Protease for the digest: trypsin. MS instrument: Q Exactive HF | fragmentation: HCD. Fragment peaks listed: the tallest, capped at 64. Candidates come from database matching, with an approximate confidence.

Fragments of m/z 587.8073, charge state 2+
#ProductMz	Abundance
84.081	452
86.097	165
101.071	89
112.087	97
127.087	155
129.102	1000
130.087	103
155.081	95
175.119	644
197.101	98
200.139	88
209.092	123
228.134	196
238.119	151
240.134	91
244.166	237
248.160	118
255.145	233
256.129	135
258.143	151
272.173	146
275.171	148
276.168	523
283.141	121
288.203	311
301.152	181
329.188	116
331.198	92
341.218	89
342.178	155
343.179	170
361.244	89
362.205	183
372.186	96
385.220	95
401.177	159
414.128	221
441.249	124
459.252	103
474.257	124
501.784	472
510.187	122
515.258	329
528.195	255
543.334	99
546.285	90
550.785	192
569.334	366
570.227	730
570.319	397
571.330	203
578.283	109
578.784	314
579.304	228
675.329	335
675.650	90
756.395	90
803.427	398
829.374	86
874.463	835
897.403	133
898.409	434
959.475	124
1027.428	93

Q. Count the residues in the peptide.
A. The peptide is 9 residues long.

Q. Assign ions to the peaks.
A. {"84.081": "imm K-NH3", "86.097": "imm L/I", "112.087": "imm R-NH3", "175.119": "y1", "283.141": "b2-H2O", "288.203": "y2", "301.152": "b2", "372.186": "b3", "501.784": "y8++", "546.285": "y4", "675.329": "y5", "803.427": "y6", "874.463": "y7"}

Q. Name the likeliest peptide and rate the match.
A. [+57.0215]-DKAKEEELR
Assignment confidence: 0.90
Alternatives: none found

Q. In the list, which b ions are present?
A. b2 and b3.

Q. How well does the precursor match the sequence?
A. Calculated m/z: 587.8068; error: +0.9 ppm.

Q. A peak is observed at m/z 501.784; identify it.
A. The annotation at m/z 501.784 is y8++, which stands for the last 8 residues (KAKEEELR), charge 2+.

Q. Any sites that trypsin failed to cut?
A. Total missed: 2 (after K2 and K4).